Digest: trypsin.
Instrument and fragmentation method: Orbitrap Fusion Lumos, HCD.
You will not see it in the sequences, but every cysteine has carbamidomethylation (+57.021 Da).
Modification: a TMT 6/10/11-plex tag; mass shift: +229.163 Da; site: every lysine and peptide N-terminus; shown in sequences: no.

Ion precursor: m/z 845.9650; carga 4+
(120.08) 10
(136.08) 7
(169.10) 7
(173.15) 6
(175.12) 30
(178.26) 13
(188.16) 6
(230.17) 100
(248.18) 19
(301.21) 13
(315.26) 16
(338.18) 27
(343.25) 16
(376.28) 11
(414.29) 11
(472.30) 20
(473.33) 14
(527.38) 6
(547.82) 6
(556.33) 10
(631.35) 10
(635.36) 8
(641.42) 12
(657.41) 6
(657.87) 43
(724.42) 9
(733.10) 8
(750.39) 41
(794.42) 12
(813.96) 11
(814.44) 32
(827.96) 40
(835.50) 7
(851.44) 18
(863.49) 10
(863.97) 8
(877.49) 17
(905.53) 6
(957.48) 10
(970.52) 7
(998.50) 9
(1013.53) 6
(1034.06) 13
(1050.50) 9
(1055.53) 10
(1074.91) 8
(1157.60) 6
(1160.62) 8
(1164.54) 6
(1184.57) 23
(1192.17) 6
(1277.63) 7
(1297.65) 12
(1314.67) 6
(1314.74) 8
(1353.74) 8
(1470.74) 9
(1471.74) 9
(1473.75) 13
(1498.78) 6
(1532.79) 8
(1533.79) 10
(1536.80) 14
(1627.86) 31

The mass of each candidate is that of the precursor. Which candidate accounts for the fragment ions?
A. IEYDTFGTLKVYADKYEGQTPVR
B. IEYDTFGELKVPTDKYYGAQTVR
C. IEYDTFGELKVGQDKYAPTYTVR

It is B, IEYDTFGELKVPTDKYYGAQTVR. Matches (b and y ions) = 13 for A, 25 for B and 19 for C.

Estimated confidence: 99%
Fragment annotation: 175.12 y1 | 631.35 y6 | 794.42 y7 | 957.48 y8 | 1314.74 y9 | 657.87 y9++ | 1627.86 y12 | 814.44 y12++ | 863.97 y13++ | 733.10 y15+++ | 1192.17 y17++ | 970.52 y21+++ | 1013.53 y22+++ | 343.25 b1 | 472.30 b2 | 635.36 b3 | 750.39 b4 | 851.44 b5 | 998.50 b6 | 1055.53 b7 | 1184.57 b8 | 1297.65 b9 | 827.96 b10++ | 877.49 b11++ | 1034.06 b14++ | 315.26 a1 | 657.41 int GELK | 120.08 Imm-F | 136.08 Imm-Y | 230.17 cleaved tag